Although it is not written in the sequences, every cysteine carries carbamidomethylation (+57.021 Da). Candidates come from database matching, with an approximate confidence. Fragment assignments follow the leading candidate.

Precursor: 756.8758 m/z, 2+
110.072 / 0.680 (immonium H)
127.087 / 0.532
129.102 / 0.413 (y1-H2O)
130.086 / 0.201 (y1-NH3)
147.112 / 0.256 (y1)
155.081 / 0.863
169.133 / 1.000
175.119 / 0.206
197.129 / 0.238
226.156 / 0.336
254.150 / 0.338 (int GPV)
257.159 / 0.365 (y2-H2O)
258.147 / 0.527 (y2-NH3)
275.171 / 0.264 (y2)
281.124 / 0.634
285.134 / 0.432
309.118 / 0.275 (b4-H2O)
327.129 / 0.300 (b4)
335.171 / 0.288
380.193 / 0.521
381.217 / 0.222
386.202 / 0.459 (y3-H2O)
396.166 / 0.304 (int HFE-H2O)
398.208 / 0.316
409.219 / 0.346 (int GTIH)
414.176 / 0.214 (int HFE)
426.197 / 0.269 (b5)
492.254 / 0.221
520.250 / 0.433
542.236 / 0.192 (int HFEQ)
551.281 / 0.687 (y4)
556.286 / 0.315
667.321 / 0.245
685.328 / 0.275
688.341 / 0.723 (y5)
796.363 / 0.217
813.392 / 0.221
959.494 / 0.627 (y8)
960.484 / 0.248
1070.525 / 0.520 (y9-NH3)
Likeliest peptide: GDGPVQGTIHFEQK
Confidence: 0.99
Theoretical neutral mass: 1511.7369 Da; Mass error: +0.1 ppm; Share of listed intensity explained: 51%; Cleavages seen: 7 of 13; Source protein: Superoxide dismutase [Cu-Zn] (Sod1, P08228); Residues: 11-24; Species: Mus musculus; Precursor neutral mass: 1511.737 Da; Order not shown by the fragments: G1-P4, G7-I9, F11-E12

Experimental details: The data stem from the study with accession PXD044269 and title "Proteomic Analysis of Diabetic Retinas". Species of origin: Mus musculus. Sample conditions: strain: C57BL/6J; material: retina; extract: global proteome (no glycan enrichment). The enzyme used for digestion was trypsin. Instrument: LTQ Orbitrap Velos, HCD.